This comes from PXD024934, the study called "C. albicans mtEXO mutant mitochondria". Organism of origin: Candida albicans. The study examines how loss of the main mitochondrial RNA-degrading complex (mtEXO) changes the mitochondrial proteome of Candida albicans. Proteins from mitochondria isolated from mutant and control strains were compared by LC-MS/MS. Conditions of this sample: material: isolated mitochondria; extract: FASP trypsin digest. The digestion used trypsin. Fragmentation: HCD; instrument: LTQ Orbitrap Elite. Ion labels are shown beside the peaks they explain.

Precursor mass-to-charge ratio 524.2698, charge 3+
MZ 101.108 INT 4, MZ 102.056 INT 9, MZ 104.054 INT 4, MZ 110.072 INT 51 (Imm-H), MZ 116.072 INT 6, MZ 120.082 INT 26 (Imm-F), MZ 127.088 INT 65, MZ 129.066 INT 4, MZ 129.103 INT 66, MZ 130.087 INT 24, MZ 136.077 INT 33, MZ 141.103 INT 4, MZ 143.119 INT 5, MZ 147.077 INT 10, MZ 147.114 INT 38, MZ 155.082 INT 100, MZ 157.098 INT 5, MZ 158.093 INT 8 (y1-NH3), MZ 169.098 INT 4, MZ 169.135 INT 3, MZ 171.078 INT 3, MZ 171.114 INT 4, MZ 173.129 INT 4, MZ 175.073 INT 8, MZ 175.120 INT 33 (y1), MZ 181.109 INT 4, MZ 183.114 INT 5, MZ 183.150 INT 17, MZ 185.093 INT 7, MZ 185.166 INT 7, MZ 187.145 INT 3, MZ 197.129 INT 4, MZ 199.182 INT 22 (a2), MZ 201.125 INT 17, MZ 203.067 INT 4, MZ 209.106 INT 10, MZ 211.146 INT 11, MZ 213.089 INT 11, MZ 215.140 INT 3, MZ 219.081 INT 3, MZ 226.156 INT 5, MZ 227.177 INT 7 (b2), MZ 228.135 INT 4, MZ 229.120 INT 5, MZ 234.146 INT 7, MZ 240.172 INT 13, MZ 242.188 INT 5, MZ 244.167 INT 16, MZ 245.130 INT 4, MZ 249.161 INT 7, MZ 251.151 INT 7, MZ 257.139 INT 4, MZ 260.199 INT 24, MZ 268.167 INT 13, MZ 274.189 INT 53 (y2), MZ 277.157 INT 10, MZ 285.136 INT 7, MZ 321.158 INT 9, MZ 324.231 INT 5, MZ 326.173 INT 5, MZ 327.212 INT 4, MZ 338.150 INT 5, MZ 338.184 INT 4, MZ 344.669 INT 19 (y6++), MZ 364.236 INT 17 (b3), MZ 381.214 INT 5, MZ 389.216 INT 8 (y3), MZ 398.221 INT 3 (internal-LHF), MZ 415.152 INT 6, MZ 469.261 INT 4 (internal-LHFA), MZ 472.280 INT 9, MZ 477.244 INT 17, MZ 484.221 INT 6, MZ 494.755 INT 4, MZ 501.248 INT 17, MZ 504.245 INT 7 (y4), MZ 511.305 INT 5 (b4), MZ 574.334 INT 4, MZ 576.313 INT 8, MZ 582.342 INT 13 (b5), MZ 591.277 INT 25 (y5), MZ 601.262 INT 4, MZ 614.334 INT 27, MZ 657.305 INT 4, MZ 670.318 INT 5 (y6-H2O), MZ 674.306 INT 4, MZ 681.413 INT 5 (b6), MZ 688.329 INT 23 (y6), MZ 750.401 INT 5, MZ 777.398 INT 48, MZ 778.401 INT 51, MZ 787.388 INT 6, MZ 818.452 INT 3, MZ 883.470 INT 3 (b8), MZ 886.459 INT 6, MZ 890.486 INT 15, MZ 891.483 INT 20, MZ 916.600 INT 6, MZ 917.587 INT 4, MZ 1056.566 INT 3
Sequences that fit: {"LLHFAVSDPSDDVR": "99%"}
Modified residues: none
Molecular formula: C69H107N19O23
Monoisotopic mass: 1569.7787 Da
Mass error: +5.6 ppm
Share of listed intensity explained: 26%
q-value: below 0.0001
Taxon: Candida albicans
Measured neutral mass: 1569.788 Da